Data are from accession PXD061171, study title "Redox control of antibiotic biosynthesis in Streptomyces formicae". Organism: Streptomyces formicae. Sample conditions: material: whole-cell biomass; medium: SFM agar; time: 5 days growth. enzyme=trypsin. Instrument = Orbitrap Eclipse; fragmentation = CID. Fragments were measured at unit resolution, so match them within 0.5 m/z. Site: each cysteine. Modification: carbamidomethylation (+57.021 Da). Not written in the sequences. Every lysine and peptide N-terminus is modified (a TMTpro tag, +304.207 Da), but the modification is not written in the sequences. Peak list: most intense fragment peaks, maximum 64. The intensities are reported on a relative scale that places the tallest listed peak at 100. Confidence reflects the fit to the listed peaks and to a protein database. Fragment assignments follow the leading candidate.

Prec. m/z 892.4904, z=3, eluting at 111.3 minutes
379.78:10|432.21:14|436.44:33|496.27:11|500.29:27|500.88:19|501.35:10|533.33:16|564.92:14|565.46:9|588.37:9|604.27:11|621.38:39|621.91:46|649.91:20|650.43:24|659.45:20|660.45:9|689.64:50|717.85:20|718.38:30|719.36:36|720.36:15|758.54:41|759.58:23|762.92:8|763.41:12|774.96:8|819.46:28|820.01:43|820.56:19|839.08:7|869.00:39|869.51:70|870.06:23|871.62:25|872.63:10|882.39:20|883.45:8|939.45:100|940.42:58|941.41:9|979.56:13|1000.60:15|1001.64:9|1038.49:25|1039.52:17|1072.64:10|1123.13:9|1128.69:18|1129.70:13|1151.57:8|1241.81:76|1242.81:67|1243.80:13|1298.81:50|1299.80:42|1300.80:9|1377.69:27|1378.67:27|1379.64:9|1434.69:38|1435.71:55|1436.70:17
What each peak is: {"y3": 432.21, "b6^2+": 436.44, "y4": 533.33, "b3": 588.37, "y5": 604.27, "b4": 659.45, "b4 M+1": 660.45, "y12^2+ or b11-H2O^2+": 689.64, "y13^2+": 717.85, "y6": 719.36, "y6 M+1": 720.36, "b5": 758.54, "b5 M+1": 759.58, "b12^2+": 762.92, "b13^2+": 819.46, "b14^2+": 869.51, "b6": 871.62, "b6 M+1": 872.63, "y7": 882.39, "y7 M+1": 883.45, "y8": 939.45, "y8 M+1": 940.42, "b16^2+": 979.56, "b7": 1000.60, "b7 M+1": 1001.64, "y9": 1038.49, "y9 M+1": 1039.52, "b8": 1128.69, "b8 M+1": 1129.70, "y10": 1151.57, "b9": 1241.81, "b9 M+1": 1242.81, "b10": 1298.81, "b10 M+1": 1299.80, "y12": 1377.69, "y12 M+1": 1378.67, "y13": 1434.69}
Possible peptides:
* AVLAVIEQIGPELVGYDATEQR (very high, 99%)
Mods: only the fixed ones
Formula: C113[13C]7H196N28[15N]2O38
Theoretical neutral mass: 2674.4502 Da
Error: -0.3 ppm
Explained intensity: 66%
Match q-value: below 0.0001
From protein: Enolase (eno, A0ABY3WSE9)
Position in protein: 67-88
Taxon: Streptomyces formicae